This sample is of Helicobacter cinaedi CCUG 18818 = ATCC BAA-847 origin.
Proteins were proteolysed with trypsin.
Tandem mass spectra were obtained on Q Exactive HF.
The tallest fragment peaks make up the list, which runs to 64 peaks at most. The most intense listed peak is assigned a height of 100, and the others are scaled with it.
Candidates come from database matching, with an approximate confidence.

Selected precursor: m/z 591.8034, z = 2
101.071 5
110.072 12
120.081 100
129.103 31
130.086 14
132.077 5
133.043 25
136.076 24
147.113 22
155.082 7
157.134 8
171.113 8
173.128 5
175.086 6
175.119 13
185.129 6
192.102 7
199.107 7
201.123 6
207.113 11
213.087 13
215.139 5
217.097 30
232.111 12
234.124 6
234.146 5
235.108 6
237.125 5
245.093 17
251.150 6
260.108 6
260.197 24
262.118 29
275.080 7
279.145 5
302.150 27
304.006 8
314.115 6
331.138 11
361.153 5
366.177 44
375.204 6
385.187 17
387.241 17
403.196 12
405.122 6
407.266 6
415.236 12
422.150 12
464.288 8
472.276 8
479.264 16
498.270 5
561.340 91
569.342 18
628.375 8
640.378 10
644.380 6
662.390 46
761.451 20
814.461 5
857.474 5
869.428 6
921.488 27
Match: FNC[Carbamidomethyl]VTPGFIK
Estimated confidence: almost certain, 99%
Alternative assignments: nothing close
Elemental formula: C55H83N13O14S
Calculated monoisotopic mass: 1181.5903 Da
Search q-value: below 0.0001
From protein: 3-oxoacyl-[acyl-carrier-protein] reductase (fabG, A0AAI8MLH5)
Location: 180-189
Taxon: Helicobacter cinaedi
Neutral mass: 1181.592 Da
Order not fixed by the main ion series: F1-N2
Assigned peaks: 120.081: immonium F, 129.103: y1-H2O, 130.086: y1-NH3, 133.043: immonium C(cam), 147.113: y1, 155.082: internal PG, 171.113: internal TP-CO, 173.128: internal VT-CO, 199.107: internal TP, 201.123: internal VT, 232.111: internal C[Carbamidomethyl]V-CO, 234.124: a2, 245.093: b2-NH3, 260.108: internal C[Carbamidomethyl]V, 260.197: y2, 262.118: b2, 275.080: internal NC[Carbamidomethyl], 302.150: internal PGF, 361.153: internal C[Carbamidomethyl]VT, 403.196: internal TPGF, 405.122: b3-NH3, 407.266: y3, 415.236: internal PGFI, 422.150: b3, 464.288: y4, 561.340: y5, 644.380: y6-H2O, 662.390: y6, 761.451: y7, 921.488: y8